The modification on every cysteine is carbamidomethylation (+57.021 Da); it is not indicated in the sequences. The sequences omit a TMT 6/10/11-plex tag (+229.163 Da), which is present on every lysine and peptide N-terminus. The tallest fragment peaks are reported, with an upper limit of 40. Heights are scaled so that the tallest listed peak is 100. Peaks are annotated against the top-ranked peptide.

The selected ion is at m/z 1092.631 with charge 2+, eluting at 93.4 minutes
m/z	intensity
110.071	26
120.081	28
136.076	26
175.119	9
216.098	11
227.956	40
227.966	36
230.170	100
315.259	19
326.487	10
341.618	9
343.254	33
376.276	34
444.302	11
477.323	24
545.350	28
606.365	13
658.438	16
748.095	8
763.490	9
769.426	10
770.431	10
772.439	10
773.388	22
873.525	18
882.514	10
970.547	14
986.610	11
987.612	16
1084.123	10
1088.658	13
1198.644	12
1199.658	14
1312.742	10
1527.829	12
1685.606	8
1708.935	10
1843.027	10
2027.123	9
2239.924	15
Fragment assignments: imm. Y 136.08; intact tag 230.17; a1 315.26; b1 343.25; y1 376.28; b2 444.30; y2 477.32; b3 545.35; y3 606.37; b4 658.44; y4 769.43; b6 873.53; y5 882.51; b7 986.61; p-NH3^2+ 1084.12; y8 1198.64
Assignment: LTTLSQITQSLYETK
ID confidence: secure, 99%
Mods: only the fixed ones; Calculated mass: 2183.2455 Da; Intensity explained: 51%; Cleavages seen: 11 of 14; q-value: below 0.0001; Organism: Drosophila melanogaster; Stretches of unproven order: S5-Q6, T8-S10

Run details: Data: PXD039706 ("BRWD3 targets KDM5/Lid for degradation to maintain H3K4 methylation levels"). Sample origin: Drosophila melanogaster. Experimental condition: material: embryos; time: 18-24 h after egg laying; extract: anti-HA immunoprecipitation; mixed conditions: BRWD3-HA IP and Oregon-R control IP, 3 replicates each. Digestion of the proteins employed trypsin. Which instrument and fragmentation? Orbitrap Fusion and HCD.